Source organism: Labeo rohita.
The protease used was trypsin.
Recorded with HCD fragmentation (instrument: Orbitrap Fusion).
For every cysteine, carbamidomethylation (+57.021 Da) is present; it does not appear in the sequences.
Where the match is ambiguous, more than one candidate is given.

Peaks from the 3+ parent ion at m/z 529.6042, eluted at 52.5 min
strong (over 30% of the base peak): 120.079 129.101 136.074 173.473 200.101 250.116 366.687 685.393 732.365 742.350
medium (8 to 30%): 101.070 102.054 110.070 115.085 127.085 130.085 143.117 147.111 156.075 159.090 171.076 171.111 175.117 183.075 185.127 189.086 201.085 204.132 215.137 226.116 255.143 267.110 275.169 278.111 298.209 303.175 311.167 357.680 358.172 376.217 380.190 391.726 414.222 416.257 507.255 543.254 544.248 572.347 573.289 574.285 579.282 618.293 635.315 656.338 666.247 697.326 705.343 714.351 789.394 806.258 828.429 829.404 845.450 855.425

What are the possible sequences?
{"AQIEHYIPQMTAGK": 0.99}

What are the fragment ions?
101.070 Imm-Q, 102.054 Imm-E, 110.070 Imm-H, 129.101 y1-H2O, 130.085 y1-NH3, 136.074 Imm-Y, 147.111 y1, 183.075 b2-NH3, 200.101 b2, 204.132 y2, 226.116 int PQ, 275.169 y3, 357.680 y7-H2O^2+, 358.172 y7-NH3^2+, 366.687 y7^2+, 376.217 y4, 380.190 int IEH, 414.222 y8-H2O^2+, 507.255 y5, 543.254 int IEHY, 573.289 y10^2+, 579.282 b5, 618.293 y6-NH3, 635.315 y6, 714.351 y7-H2O, 732.365 y7, 742.350 b6, 828.429 y8-NH3, 845.450 y8, 855.425 b7

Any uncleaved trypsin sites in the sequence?
Count: 0.

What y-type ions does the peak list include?
y1, y2, y3, y4, y5, y6, y7, y8 and y10.

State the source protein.
Long-chain specific acyl-CoA dehydrogenase, mitochondrial (ROHU_022555, A0A498N4S4), residues 164 to 177; it is shared, with other genes numbering 1.